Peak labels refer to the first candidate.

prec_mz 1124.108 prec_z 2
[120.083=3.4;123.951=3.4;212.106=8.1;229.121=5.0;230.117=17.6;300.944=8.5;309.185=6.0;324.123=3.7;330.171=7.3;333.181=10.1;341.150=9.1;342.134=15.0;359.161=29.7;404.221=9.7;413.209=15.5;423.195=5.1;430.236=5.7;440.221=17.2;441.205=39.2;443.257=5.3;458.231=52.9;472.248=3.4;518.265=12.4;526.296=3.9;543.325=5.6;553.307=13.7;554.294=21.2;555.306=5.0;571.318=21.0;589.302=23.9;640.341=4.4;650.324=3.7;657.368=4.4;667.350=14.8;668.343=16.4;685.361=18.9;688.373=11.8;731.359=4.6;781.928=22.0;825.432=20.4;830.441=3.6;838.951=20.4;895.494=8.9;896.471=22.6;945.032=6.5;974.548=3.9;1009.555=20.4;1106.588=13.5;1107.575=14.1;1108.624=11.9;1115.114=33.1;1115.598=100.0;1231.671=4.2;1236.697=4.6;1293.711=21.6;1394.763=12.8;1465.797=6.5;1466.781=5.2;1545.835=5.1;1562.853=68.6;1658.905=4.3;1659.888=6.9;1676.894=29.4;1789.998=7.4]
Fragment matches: y3 = 333.181; y4 = 404.221; y5 = 518.265; y6 = 589.302; y7 = 688.373; y8 = 825.432; y9 = 896.471; y10 = 1009.555; y11 = 1108.624; y12 = 1236.697; y13 = 1293.711; y14 = 1394.763; y15 = 1465.797; y16 = 1562.853; y16 2+ = 781.928; y17 = 1676.894; y17 2+ = 838.951; y18 2+ = 895.494; y19 2+ = 945.032; b2 = 230.117; b3 = 359.161; b4 = 458.231; b5 = 571.318; b6 = 685.361; b16 = 1658.905; y16-NH3 = 1545.835; y17-NH3 2+ = 830.441; b2-H2O = 212.106; b3-H2O = 341.150; b3-NH3 = 342.134; b4-H2O = 440.221; b4-NH3 = 441.205; b5-H2O = 553.307; b5-NH3 = 554.294; b6-H2O = 667.350; a4 = 430.236; a5 = 543.325; a6 = 657.368; parent-NH3 2+ = 1115.598; int(EV) = 229.121; int(TEV) = 330.171; int(TEVI) = 443.257
Rank 1: QTEVINPATGQVIAHVANAGEK
Probability: 99%
Molecular formula: C96H159N29O33
Calculated mass: 2246.1655 Da
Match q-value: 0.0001
Measured neutral mass: 2246.201 Da
Residues whose order the peaks leave open: Q1-T2, G20-K22

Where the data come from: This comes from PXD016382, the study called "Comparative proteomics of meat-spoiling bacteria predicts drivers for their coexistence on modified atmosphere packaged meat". Five meat-spoiling bacteria (Brochothrix thermosphacta and four lactic acid bacteria of the genera Carnobacterium and Leuconostoc) were grown in a meat simulation medium under constant aeration with air, 100% N2, 30% CO2/70% O2 or 30% CO2/70% N2. The study asks how oxygen and carbon dioxide reshape each species' proteome, using label-free quantitative proteomics of exponential-phase cells from triplicate cultures. Sample conditions: material: bacterial cells; medium: meat simulation medium; time: exponential growth phase. The enzyme used for digestion was trypsin. Mass spectrometer: Q Exactive HF-X. Fragmentation method: HCD.